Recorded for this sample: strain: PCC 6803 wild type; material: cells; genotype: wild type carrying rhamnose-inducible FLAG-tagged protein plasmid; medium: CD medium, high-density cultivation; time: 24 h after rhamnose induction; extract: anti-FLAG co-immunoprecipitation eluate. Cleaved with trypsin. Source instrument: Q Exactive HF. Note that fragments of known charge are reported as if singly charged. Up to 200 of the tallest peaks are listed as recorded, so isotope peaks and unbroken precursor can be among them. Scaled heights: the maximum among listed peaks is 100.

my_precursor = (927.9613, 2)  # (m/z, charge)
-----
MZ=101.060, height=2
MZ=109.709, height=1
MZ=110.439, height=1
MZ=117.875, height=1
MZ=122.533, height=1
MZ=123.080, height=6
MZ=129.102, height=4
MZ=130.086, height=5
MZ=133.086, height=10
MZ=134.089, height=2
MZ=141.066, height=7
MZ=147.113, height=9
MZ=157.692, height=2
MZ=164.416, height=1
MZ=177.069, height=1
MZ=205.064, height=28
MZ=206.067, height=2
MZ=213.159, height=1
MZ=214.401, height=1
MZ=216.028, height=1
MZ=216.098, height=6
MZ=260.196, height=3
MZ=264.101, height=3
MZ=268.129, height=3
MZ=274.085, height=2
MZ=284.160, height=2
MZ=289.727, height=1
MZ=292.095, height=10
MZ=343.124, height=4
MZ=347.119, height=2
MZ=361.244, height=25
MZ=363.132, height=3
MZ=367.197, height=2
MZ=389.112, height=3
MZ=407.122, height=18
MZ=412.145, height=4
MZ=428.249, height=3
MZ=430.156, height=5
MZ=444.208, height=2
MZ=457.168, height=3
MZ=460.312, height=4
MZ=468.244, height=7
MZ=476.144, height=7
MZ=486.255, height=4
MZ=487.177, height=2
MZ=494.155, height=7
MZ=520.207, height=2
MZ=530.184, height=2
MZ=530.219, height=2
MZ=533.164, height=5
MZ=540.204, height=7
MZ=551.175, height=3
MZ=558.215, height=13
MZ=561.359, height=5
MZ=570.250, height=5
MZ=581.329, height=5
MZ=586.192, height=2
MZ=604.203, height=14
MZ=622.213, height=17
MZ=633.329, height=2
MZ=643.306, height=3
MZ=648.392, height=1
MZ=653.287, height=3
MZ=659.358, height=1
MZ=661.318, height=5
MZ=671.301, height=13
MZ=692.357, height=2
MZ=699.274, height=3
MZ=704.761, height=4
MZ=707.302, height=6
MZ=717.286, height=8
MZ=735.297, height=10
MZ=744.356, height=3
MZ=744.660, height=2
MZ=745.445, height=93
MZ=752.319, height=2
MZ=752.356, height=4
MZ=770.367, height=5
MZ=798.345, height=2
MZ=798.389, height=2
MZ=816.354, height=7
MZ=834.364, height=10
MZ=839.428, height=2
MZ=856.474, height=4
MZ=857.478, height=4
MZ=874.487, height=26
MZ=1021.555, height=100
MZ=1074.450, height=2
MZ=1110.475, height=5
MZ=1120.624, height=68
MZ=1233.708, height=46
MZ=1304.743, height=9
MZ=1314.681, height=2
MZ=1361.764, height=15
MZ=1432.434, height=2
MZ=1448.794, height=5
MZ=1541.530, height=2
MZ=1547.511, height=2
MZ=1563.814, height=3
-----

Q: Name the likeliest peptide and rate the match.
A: M[Oxidation]GSDSGALVFEPSTVTIK [99%]

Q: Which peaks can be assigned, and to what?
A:
y1-H2O 129.102
y1-NH3 130.086
b2-CH4SO 141.066
y1 147.113
a2 177.069
b2 205.064
b2 13C 206.067
internal LV 213.159
internal SGA 216.098
y2 260.196
a3 264.101
b3-H2O 274.085
b3 292.095
b4-CH4SO 343.124
internal GSDS 347.119
y3 361.244
b4-H2O 389.112
b4 407.122
b5-CH4SO 430.156
y4 460.312
b5-H2O 476.144
internal PSTVT 486.255
b6-CH4SO 487.177
b5 494.155
b6-H2O 533.164
b6 551.175
b7-CH4SO 558.215
y5 561.359
b7-H2O 604.203
b7 622.213
y6 648.392
b8-CH4SO 671.301
a8 707.302
b8-H2O 717.286
b8 735.297
y7 745.445
b9-CH4SO 770.367
b9-H2O 816.354
b9 834.364
y8-H2O 856.474
y8-H2O 13C 857.478
y8 874.487
y9 1021.555
b11 1110.475
y10 1120.624
y11 1233.708
y12 1304.743
y13 1361.764
y14 1448.794
y15 1563.814

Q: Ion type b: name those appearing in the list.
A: b2, b3, b4, b5, b6, b7, b8, b9 and b11.

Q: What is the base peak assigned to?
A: That peak, m/z 1021.555, is y9: the last 9 residues (FEPSTVTIK), charge 1+.